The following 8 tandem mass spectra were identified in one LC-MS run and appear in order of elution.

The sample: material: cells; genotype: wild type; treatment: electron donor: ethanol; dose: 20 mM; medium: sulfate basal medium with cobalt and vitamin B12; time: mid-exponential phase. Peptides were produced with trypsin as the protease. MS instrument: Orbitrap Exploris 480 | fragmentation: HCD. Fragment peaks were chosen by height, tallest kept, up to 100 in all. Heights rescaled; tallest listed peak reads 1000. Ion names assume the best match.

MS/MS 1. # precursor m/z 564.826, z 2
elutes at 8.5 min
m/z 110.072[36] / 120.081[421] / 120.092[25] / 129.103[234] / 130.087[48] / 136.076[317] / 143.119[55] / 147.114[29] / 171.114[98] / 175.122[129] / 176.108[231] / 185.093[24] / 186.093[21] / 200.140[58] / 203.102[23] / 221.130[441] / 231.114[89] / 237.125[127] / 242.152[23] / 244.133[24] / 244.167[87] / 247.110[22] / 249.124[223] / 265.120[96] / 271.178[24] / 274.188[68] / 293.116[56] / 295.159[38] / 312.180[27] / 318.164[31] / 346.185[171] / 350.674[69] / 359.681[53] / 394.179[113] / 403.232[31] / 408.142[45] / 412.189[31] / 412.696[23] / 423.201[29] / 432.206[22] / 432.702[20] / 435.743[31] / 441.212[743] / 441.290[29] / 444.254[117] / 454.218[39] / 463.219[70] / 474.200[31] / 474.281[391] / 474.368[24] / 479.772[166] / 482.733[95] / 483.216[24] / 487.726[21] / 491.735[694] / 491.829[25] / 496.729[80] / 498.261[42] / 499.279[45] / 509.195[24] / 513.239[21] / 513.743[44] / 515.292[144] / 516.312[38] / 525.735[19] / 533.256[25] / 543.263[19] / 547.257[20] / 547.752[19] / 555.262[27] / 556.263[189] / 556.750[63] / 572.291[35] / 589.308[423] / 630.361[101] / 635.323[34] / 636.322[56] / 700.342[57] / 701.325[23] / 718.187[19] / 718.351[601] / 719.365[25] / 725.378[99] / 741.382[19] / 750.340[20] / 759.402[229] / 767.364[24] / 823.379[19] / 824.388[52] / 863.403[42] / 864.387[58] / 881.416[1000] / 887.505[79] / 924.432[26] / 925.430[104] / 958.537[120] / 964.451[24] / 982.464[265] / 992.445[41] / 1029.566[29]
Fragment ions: y1 at 175.12; y2 at 274.19; y3 at 403.23; y4 at 516.31; y5 at 630.36; y6 at 759.40; y7 at 887.51; y7^2+ at 444.25; y8 at 958.54; y8^2+ at 479.77; y9 at 1029.57; y9^2+ at 515.29; b2 at 171.11; b3 at 242.15; y6-H2O at 741.38; y7-NH3^2+ at 435.74; a2 at 143.12
Assignment: VAAKENIEVR (prob. 0.90)
Probably co-isolated: TTTGMHWHR, charge 2, m/z 563.77; its peaks: b2 at 203.10; y2 at 312.18; y3 at 498.26; y4 at 635.32; y6 at 823.38; y7 at 924.43

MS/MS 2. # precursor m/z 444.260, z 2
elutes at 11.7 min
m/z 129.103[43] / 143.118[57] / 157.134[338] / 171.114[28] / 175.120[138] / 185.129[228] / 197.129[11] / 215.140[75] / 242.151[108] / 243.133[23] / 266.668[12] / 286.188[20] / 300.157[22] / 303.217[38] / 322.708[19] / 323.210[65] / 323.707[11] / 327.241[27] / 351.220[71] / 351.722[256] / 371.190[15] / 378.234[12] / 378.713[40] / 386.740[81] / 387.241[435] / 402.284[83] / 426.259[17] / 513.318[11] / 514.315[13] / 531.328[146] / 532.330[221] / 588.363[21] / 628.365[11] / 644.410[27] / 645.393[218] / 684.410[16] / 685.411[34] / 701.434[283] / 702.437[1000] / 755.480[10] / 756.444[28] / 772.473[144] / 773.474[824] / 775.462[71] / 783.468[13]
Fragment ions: y1 at 175.12; y2 at 303.22; y3 at 402.28; y4 at 588.36; y5 at 645.39; b2 at 243.13; b3 at 300.16; y2-NH3 at 286.19; y5-NH3 at 628.37; y6-H2O^2+ at 378.71; a2 at 215.14
Assignment: IEGWVKR (prob. 0.90)
Probably co-isolated: IAGLEVKR, charge 2, m/z 443.28; its peaks: b2 at 185.13; b3 at 242.15; y4 at 531.33; y5 at 644.41; y6 at 701.43; y7 at 772.47

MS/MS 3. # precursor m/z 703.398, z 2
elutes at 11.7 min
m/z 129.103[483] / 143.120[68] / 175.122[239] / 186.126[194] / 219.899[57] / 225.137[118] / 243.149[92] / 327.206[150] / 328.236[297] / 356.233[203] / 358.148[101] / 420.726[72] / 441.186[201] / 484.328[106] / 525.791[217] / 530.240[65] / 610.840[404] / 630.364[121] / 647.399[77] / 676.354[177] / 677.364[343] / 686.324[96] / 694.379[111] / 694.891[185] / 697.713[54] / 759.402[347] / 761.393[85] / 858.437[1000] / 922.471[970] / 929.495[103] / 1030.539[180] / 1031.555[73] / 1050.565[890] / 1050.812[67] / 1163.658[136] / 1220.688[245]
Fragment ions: y1 at 175.12; y5 at 630.36; y6 at 759.40; y7 at 922.47; y8 at 1050.57; y8^2+ at 525.79; y9 at 1163.66; y10 at 1220.69; y10^2+ at 610.84; b2 at 186.13; b3 at 243.15; b4 at 356.23; b5 at 484.33; b6 at 647.40; b3-H2O at 225.14; a4 at 328.24; precursor-NH3^2+ at 694.89
Assignment: GKGIKYENEVIR (prob. 0.99)

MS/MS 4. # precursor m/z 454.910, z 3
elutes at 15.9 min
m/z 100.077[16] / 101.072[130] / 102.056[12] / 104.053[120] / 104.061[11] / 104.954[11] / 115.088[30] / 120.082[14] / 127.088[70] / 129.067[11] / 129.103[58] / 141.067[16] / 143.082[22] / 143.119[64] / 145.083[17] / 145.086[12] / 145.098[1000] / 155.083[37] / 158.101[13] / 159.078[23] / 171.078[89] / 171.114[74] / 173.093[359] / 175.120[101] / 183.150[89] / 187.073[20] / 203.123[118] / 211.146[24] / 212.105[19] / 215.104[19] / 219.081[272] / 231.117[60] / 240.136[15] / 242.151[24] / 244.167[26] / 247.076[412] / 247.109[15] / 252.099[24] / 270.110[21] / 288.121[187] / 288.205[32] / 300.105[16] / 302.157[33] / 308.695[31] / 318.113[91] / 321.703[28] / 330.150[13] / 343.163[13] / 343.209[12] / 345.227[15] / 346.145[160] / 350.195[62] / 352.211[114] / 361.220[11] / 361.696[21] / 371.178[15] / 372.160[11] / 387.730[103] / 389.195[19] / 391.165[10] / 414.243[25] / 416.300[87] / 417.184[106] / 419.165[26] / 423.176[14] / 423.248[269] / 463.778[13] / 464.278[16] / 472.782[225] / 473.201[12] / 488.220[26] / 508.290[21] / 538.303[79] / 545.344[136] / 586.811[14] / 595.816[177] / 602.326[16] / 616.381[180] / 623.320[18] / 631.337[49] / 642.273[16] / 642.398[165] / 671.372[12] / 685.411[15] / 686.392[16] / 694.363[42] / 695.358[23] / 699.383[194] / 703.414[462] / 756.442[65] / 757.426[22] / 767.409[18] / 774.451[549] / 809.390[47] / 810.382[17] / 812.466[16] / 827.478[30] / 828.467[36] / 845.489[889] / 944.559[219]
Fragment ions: y1 at 175.12; y2 at 288.21; y3 at 416.30; y4 at 545.34; y5 at 616.38; y5^2+ at 308.70; y6 at 703.41; y6^2+ at 352.21; y7 at 774.45; y7^2+ at 387.73; y8 at 845.49; y8^2+ at 423.25; y9 at 944.56; y9^2+ at 472.78; y10^2+ at 538.30; y11^2+ at 595.82; y12^2+ at 631.34; b2 at 173.09; b3 at 288.12; b4 at 419.17; y6-NH3 at 686.39; y6-H2O^2+ at 343.21; y7-H2O at 756.44; y7-NH3 at 757.43; y8-H2O at 827.48; y8-NH3 at 828.47; y8-H2O^2+ at 414.24; y9-H2O^2+ at 463.78; y11-H2O^2+ at 586.81; b2-H2O at 155.08; b3-H2O at 270.11; a2 at 145.10; a4 at 391.17; AA-CO internal at 115.09; AS-H2O internal at 141.07; AA internal at 143.08; VA-CO internal at 143.12; AS internal at 159.08; VA internal at 171.11; AD internal at 187.07; MV-CO internal at 203.12; DM-CO internal at 219.08; MV internal at 231.12; VAA internal at 242.15; DM internal at 247.08; MVA internal at 302.16; ADM internal at 318.11; DMV internal at 346.15; ADMV internal at 417.18; imm. E at 102.06; imm. M at 104.05; y9-H2O^2+ isotope at 464.28
Assignment: TADMVAASAEKIR (prob. 0.99)

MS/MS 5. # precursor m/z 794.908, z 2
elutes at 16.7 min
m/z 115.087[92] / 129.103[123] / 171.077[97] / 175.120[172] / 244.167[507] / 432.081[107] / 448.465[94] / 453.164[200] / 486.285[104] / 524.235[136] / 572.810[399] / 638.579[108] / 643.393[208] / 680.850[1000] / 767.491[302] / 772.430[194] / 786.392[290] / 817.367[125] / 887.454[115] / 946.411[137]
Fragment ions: y1 at 175.12; y6 at 643.39; y7 at 772.43; y8 at 887.45; y10^2+ at 572.81; y12^2+ at 680.85; b7 at 817.37; b8 at 946.41; precursor-NH3^2+ at 786.39
Assignment: LDTDRTDEIGGLQR (prob. 0.90)

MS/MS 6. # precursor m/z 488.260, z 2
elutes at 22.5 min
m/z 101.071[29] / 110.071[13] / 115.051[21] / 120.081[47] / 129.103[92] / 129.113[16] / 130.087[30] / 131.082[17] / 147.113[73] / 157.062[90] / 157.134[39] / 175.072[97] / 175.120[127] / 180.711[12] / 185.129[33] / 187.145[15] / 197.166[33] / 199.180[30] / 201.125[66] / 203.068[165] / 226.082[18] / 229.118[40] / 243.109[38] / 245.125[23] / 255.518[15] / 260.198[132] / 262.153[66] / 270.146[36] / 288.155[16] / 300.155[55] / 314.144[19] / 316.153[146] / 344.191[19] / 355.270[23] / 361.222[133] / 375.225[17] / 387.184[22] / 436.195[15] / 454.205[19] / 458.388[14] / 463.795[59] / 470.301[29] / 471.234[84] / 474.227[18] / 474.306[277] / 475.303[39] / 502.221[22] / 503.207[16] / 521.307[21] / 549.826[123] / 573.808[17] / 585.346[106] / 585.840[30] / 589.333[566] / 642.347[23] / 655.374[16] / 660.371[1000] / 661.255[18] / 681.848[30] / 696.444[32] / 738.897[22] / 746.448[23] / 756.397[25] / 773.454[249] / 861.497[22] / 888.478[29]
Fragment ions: y1 at 175.12; y2 at 262.15; y3 at 361.22; y4 at 474.31; y5 at 589.33; y6 at 660.37; y7 at 773.45; y8 at 888.48; b2 at 203.07; b3 at 316.15; b4 at 387.18; b5 at 502.22; y2-NH3 at 245.13; y3-NH3 at 344.19; a2 at 175.07; a3 at 288.16; IA-CO internal at 157.13; IA internal at 185.13; DI-CO internal at 201.13; DI internal at 229.12; DIA internal at 300.16; imm. R at 129.11
Assignment: SDIADIVSR (prob. 0.99)

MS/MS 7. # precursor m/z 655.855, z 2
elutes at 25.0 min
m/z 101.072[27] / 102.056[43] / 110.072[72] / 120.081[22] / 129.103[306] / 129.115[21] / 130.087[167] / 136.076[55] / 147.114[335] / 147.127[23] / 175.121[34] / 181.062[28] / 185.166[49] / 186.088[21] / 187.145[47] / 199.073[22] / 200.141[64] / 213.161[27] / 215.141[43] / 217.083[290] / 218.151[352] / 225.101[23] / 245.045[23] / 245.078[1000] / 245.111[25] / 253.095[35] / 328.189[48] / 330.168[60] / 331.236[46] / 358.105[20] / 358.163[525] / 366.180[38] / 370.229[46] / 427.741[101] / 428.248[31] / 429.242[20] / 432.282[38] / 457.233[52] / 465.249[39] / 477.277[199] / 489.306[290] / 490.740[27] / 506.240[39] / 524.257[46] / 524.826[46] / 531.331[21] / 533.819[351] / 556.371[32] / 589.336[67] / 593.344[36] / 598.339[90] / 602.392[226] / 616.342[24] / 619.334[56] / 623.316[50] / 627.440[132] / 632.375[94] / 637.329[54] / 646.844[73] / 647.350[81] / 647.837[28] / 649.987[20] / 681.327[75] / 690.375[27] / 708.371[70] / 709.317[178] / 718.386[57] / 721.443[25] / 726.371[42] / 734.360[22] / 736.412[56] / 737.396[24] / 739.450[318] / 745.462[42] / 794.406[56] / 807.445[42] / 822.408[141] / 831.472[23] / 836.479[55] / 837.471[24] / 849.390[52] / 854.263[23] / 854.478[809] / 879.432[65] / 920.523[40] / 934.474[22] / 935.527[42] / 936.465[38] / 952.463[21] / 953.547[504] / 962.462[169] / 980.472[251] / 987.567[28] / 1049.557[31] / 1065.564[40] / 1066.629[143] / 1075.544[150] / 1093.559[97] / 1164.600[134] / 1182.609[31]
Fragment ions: y1 at 147.11; y2 at 218.15; y3 at 331.24; y4 at 432.28; y5 at 489.31; y6 at 602.39; y7 at 739.45; y7^2+ at 370.23; y8 at 854.48; y8^2+ at 427.74; y9 at 953.55; y9^2+ at 477.28; y10 at 1066.63; y10^2+ at 533.82; y11^2+ at 598.34; b2 at 245.08; b3 at 358.16; b4 at 457.23; b6 at 709.32; b7 at 822.41; b8 at 879.43; b9 at 980.47; b9^2+ at 490.74; b10 at 1093.56; b11 at 1164.60; y1-H2O at 129.10; y1-NH3 at 130.09; y2-H2O at 200.14; y7-H2O at 721.44; y9-H2O at 935.53; y11-H2O^2+ at 589.34; b9-H2O at 962.46; b10-H2O at 1075.54; a2 at 217.08; a3 at 330.17; a6 at 681.33; a7 at 794.41; a10 at 1065.56; precursor-H2O^2+ at 646.84; LV-CO internal at 185.17; TI-CO internal at 187.15; LV internal at 213.16; TI internal at 215.14; DH-CO internal at 225.10; DH internal at 253.10; LVD internal at 328.19; DHL internal at 366.18; LVDH internal at 465.25; imm. E at 102.06; imm. H at 110.07; precursor-H2O^2+ isotope at 647.35
Assignment: DELVDHLGTIAK (prob. 0.99)

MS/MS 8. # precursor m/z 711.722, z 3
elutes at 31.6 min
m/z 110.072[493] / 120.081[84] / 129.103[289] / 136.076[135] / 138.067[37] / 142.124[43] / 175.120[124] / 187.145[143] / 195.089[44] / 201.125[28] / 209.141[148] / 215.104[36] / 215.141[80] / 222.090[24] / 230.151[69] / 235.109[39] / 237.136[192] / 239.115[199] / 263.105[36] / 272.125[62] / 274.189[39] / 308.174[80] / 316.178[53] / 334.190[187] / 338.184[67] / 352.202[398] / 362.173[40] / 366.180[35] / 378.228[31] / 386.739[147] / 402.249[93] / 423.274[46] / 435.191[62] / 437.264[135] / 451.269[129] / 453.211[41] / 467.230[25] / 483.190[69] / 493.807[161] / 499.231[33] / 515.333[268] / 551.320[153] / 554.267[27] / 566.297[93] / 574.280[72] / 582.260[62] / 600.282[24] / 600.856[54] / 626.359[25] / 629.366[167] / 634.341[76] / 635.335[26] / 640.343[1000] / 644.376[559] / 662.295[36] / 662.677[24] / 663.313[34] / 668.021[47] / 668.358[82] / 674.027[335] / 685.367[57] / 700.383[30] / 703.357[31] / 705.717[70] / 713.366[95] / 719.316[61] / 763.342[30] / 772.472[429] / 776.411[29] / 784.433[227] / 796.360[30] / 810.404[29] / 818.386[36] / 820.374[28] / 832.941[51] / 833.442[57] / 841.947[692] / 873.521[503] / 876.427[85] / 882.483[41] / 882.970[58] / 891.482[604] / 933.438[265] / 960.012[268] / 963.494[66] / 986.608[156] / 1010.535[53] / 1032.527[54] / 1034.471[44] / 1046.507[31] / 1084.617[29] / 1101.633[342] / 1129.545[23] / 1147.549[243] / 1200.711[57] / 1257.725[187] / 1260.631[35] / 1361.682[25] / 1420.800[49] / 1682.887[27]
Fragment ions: y1 at 175.12; y2 at 274.19; y3 at 402.25; y4 at 515.33; y5 at 644.38; y6 at 772.47; y6^2+ at 386.74; y7 at 873.52; y7^2+ at 437.26; y8 at 986.61; y8^2+ at 493.81; y9 at 1101.63; y9^2+ at 551.32; y10 at 1200.71; y10^2+ at 600.86; y11 at 1257.73; y11^2+ at 629.37; y12 at 1420.80; y13^2+ at 784.43; y14 at 1682.89; y14^2+ at 841.95; y15^2+ at 891.48; y16^2+ at 960.01; y16^3+ at 640.34; y17^2+ at 1010.54; y17^3+ at 674.03; b2 at 215.14; b3 at 352.20; b4 at 451.27; b5 at 566.30; b6 at 713.37; b7 at 876.43; b8^2+ at 467.23; b9 at 1032.53; b10 at 1147.55; b10^2+ at 574.28; b11 at 1260.63; b12 at 1361.68; y6-NH3^2+ at 378.23; y9-NH3 at 1084.62; y14-H2O^2+ at 832.94; y15-H2O^2+ at 882.48; y15-NH3^2+ at 882.97; b3-H2O at 334.19; b10-H2O at 1129.55; a2 at 187.15; a4 at 423.27; a6 at 685.37; precursor-H2O^3+ at 705.72; HV-CO internal at 209.14; VD internal at 215.10; TK internal at 230.15; DF-CO internal at 235.11; HV internal at 237.14; TH internal at 239.12; DF internal at 263.11; GVD internal at 272.13; THV internal at 338.18; VDF internal at 362.17; YGVD internal at 435.19; THVD internal at 453.21; DFYG internal at 483.19; HVDF internal at 499.23; imm. H at 110.07; imm. F at 120.08; imm. Y at 136.08; y14-H2O^2+ isotope at 833.44
Assignment: ITHVDFYGVDLTKEIQVR (prob. 0.99)